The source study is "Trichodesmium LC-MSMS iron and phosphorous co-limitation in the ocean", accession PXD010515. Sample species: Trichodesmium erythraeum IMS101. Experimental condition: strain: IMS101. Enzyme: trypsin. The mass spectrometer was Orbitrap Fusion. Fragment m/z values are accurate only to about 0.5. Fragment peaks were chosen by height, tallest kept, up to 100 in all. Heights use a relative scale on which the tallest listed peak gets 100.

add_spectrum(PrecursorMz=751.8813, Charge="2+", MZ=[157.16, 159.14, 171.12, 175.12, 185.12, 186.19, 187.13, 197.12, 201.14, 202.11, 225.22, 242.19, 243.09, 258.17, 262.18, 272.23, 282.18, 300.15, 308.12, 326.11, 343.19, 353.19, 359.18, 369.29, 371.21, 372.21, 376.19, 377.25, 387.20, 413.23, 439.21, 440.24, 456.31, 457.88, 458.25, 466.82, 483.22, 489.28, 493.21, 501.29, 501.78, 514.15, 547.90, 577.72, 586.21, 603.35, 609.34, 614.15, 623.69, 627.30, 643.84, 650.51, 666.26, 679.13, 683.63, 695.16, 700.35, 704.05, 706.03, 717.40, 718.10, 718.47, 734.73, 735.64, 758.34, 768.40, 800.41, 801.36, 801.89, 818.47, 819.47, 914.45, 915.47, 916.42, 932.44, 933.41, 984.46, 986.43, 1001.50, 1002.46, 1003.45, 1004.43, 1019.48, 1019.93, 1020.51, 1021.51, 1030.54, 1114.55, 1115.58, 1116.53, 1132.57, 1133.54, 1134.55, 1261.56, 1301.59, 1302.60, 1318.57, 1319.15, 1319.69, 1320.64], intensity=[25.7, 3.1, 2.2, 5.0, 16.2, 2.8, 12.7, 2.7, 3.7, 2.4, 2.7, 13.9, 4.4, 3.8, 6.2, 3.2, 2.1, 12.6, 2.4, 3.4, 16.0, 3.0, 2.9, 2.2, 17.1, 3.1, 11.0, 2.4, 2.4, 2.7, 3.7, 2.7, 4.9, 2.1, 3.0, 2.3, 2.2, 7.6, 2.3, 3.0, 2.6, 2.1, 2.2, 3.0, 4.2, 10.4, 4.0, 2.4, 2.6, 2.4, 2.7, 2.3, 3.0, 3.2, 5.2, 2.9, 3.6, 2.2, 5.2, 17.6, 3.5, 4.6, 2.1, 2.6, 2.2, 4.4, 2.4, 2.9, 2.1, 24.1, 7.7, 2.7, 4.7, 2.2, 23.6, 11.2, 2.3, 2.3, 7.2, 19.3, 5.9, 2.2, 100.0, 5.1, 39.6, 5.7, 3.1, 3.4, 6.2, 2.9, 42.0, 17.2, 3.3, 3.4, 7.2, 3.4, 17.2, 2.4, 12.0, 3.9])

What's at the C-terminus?
Residue: arginine (R).

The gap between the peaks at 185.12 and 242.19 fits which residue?
The residue matching the gap of 57.07 is glycine (G), residue mass 57.02.

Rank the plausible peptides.
1) ALGEISNTNNINSR - 99%

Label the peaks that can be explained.
175.12 y1; 262.18 y2; 376.19 y3; 489.28 y4; 603.35 y5; 717.40 y6; 818.47 y7; 932.44 y8; 1019.48 y9; 1132.57 y10; 1261.56 y11; 1318.57 y12; 185.12 b2; 242.19 b3; 371.21 b4; 359.18 y3-NH3; 700.35 y6-NH3; 800.41 y7-H2O; 801.36 y7-NH3; 914.45 y8-H2O; 915.47 y8-NH3; 1001.50 y9-H2O; 1002.46 y9-NH3; 1114.55 y10-H2O; 1115.58 y10-NH3; 1301.59 y12-NH3; 353.19 b4-H2O; 768.40 b8-H2O; 343.19 a4; 456.31 a5; 157.16 a2 or y1-H2O; 372.21 b4 13C; 377.25 y3 13C; 819.47 y7 13C; 916.42 y8-NH3 13C; 933.41 y8 13C; 1003.45 y9-NH3 13C; 1116.53 y10-NH3 13C; 1133.54 y10 13C; 1302.60 y12-NH3 13C

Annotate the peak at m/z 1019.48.
Peak m/z 1019.48 -> y9: the last 9 residues (SNTNNINSR), charge 1+.

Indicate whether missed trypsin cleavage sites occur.
It has none.

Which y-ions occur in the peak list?
y1, y2, y3, y4, y5, y6, y7, y8, y9, y10, y11 and y12.

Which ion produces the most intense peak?
The signal at m/z 1019.48 is annotated y9: the last 9 residues (SNTNNINSR), charge 1+.